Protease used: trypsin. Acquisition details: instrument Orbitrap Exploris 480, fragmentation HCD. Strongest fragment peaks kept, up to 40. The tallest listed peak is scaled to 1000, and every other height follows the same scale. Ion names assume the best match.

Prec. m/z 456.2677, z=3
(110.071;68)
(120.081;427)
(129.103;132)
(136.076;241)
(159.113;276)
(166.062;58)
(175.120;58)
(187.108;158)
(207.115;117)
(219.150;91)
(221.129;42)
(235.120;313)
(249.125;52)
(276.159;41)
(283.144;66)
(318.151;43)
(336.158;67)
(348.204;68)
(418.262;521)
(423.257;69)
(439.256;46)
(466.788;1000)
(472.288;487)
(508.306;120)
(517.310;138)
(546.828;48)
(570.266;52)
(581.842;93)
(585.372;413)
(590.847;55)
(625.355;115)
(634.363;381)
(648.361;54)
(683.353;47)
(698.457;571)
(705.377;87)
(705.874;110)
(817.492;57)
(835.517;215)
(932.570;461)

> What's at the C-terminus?
Arginine [R].

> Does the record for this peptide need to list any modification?
None to report.

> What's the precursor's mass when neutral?
That works out to 1365.781 Da: (m/z − 1.00728) × 3.

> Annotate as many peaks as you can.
[(110.071, "imm. H"), (120.081, "imm. F"), (159.113, "a2"), (175.120, "y1"), (187.108, "b2"), (221.129, "int(FT-CO)"), (235.120, "int(PH)"), (249.125, "int(FT)"), (336.158, "int(SFT)"), (348.204, "int(PHL)"), (418.262, "y7^2"), (466.788, "y8^2"), (472.288, "y4"), (508.306, "y9-H2O^2"), (517.310, "y9^2"), (581.842, "y10-H2O^2"), (585.372, "y5"), (590.847, "y10^2"), (625.355, "y11-H2O^2"), (634.363, "y11^2"), (698.457, "y6"), (835.517, "y7"), (932.570, "y8")]

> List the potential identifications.
VSFTPHLLPVTR
Match probability: 99%

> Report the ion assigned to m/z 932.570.
m/z 932.570 represents y8, namely the last 8 residues (PHLLPVTR), charge 1+.